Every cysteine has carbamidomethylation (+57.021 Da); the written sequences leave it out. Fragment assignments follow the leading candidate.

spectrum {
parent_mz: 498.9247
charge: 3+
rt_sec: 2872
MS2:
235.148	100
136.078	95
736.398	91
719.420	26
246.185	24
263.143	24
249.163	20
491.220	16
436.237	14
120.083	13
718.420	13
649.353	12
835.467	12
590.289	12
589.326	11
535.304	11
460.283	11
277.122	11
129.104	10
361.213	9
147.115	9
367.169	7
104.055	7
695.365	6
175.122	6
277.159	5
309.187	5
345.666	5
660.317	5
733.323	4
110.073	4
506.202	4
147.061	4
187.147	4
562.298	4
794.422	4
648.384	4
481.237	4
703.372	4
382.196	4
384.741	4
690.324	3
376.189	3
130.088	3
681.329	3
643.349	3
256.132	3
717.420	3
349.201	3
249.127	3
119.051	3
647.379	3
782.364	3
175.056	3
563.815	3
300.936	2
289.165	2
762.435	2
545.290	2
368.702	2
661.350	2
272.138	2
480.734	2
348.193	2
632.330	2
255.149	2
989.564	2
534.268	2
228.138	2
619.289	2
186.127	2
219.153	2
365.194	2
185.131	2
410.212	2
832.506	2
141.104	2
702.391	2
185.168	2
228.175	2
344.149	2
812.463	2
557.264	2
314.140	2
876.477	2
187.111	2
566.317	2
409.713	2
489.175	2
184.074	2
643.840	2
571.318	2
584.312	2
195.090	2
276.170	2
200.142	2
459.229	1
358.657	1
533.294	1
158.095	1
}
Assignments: y1 +R (175.122), y2 +N (289.165), y3 +F (436.237), y4 +V (535.304), y5 +N (649.353), y6 +I (762.435), y7 +N (876.477), y8 +L (989.564), y9++ +H (563.815), b1 +[+43.0058]-M (175.056), b4 +GHH (506.202), b5 +L (619.289), b6 +N (733.323), b6++ (367.169), b8++ +IN (480.734), y1-NH3 (158.095), y2-NH3 (272.138), y5-NH3 (632.330), b6-NH3++ (358.657), a1 (147.061), imm M (104.055), imm H (110.073), imm F (120.083)
Rank 1: [+43.0058]-MGHHLNINVFNR
ID confidence: long shot
Other candidates: nothing close

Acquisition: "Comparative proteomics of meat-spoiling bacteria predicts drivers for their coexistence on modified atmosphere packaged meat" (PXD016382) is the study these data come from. Sample conditions: material: bacterial cells; medium: meat simulation medium; time: exponential growth phase. Proteins were cut into peptides with trypsin. MS2 spectra: HCD, acquired on Q Exactive HF-X.